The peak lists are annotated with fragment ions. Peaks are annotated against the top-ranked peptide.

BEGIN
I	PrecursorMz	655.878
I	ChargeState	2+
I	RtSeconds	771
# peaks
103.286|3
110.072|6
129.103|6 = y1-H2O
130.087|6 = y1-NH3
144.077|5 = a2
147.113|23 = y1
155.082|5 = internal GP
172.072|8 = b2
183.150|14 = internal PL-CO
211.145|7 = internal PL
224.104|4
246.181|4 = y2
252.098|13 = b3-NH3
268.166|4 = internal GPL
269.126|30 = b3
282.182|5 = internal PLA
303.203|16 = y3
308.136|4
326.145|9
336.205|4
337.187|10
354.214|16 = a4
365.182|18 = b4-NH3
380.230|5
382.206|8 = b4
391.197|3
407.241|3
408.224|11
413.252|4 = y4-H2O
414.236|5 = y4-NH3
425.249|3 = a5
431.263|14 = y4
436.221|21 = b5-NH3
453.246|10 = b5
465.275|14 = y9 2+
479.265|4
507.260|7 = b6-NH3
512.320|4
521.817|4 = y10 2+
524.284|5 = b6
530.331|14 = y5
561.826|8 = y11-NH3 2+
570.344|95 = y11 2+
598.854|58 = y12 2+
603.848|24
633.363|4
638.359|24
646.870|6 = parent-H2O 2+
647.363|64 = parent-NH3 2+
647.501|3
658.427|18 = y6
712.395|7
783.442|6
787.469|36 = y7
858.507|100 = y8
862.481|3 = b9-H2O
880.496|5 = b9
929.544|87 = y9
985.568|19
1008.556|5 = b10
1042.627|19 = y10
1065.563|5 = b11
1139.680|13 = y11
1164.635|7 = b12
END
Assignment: NGPLAAEKVQGVK
Assignment confidence: 99%
Backbone bonds with an ion: 12 of 12; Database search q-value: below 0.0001; Protein match: Elongation factor 2 (fusA, Q6LXI2); Organism: Methanococcus maripaludis

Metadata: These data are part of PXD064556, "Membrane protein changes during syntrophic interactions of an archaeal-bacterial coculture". Organisms in this study: Nitratidesulfovibrio vulgaris str. Hildenborough and Methanococcus maripaludis S2. Sample conditions: treatment: monoculture; material: whole cells; medium: CCMA medium, anaerobic, 37 °C; time: stationary phase. Proteins were digested with trypsin. Instrument and fragmentation method: Orbitrap Exploris 480, HCD.